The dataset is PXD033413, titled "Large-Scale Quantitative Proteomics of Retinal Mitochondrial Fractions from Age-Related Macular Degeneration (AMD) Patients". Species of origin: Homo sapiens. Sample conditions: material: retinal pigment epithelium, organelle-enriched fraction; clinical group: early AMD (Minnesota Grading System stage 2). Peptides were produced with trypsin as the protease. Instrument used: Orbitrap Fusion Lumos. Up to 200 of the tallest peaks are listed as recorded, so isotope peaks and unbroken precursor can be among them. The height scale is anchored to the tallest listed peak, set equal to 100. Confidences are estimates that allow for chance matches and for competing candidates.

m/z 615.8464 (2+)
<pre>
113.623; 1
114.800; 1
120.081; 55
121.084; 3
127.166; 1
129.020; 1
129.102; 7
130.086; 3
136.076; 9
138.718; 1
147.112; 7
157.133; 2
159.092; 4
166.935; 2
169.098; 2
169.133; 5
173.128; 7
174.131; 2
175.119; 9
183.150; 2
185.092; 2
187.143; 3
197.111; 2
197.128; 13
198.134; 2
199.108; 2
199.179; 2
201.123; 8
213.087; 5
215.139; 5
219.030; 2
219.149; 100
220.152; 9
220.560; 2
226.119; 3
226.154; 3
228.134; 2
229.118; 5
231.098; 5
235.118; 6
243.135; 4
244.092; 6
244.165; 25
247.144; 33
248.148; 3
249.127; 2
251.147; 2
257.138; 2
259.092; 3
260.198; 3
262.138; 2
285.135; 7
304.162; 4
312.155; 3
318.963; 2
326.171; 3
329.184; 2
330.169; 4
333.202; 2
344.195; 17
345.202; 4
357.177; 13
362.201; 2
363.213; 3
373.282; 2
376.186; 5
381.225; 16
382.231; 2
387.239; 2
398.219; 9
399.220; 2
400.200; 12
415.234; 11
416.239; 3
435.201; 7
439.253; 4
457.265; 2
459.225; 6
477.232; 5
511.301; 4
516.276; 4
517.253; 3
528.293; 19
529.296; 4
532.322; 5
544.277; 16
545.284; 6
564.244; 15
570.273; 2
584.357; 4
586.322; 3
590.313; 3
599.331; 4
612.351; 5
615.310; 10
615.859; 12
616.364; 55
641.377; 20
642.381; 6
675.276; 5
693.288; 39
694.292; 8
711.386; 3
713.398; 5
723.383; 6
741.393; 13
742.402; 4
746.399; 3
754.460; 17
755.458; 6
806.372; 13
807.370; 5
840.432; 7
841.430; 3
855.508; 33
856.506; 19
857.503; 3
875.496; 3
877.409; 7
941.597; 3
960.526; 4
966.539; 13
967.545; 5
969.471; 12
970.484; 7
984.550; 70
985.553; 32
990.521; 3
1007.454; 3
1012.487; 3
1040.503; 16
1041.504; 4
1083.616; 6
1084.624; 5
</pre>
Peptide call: FVETLIFHPK (0.99)
Mods: none | Error: -2.1 ppm | Bond coverage: 9 of 9 | Protein match: VPS10 domain-containing receptor SorCS2 (SORCS2, Q96PQ0) | Organism: Homo sapiens | Specificity: one end was not made by the enzyme | Stretches of unproven order: none
Peak annotations:
120.081 immonium F
121.084 immonium F isotope
129.102 y1-H2O
130.086 y1-NH3
147.112 y1
187.143 internal-TL-CO
197.128 internal-TL-H2O
198.134 internal-TL-H2O isotope
201.123 internal-VE-CO
213.087 internal-ET-H2O
215.139 internal-TL
219.149 a2
220.152 a2 isotope
226.154 y2-H2O
229.118 internal-VE
231.098 internal-ET
235.118 internal-HP
244.165 y2
247.144 b2
248.148 b2 isotope
257.138 internal-FH-CO
285.135 internal-FH
312.155 internal-VET-H2O
330.169 internal-VET
363.213 y3-H2O
376.186 b3
381.225 y3
382.231 y3 isotope
398.219 internal-IFH
399.220 internal-IFH isotope
457.265 internal-ETLI
459.225 b4-H2O
477.232 b4
511.301 internal-LIFH
528.293 y4
529.296 y4 isotope
590.313 b5
641.377 y5
642.381 y5 isotope
754.460 y6
755.458 y6 isotope
855.508 y7
856.506 y7 isotope
857.503 y7 2nd isotope
966.539 y8-H2O
967.545 y8-H2O isotope
984.550 y8
985.553 y8 isotope
1083.616 y9
1084.624 y9 isotope